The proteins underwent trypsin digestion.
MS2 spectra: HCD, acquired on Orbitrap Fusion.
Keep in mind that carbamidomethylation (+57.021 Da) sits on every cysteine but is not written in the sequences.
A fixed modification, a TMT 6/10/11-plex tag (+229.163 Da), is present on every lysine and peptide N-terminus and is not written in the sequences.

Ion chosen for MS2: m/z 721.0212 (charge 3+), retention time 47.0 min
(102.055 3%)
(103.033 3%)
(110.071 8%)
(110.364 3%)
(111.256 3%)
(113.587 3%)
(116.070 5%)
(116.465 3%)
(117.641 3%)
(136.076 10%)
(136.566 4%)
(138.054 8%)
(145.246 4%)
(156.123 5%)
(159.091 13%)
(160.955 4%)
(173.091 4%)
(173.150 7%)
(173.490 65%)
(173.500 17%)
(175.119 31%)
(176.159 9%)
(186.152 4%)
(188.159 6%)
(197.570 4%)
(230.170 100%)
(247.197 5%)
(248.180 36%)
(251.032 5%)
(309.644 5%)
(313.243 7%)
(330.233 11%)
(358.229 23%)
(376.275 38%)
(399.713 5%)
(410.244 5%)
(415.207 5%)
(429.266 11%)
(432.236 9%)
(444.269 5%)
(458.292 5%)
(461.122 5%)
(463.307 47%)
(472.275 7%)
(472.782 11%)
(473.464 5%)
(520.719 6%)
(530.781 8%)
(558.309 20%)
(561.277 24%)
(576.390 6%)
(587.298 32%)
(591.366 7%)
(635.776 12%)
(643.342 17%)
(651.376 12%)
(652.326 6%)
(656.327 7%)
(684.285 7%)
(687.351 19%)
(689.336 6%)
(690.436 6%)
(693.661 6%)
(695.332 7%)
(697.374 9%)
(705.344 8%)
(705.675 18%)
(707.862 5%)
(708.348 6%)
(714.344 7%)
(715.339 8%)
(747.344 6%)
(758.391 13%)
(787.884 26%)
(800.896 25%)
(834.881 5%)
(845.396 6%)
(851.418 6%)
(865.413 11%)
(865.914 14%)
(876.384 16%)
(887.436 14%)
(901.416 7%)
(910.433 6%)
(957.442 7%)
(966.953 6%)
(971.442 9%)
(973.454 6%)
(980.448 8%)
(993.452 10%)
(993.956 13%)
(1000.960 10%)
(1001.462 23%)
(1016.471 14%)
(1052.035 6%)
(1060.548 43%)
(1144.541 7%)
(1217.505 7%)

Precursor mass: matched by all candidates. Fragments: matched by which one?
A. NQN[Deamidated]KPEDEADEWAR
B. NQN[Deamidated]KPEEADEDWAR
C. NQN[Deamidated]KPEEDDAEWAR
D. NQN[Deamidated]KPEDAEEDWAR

Pick A, NQN[Deamidated]KPEDEADEWAR.

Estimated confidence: 0.95
Peak assignments: 175.12 y1, 432.24 y3, 561.28 y4, 747.34 y6, 876.38 y7, 1217.51 y10, 787.88 y11 2+, 845.40 y12 2+, 472.28 b2, 587.30 b3, 472.78 b4 2+, 643.34 b7 2+, 707.86 b8 2+, 800.90 b10 2+, 865.41 b11 2+, 415.21 y3-NH3, 102.06 E immonium, 159.09 W immonium, 230.17 intact tag, 865.91 b11 2+ 13C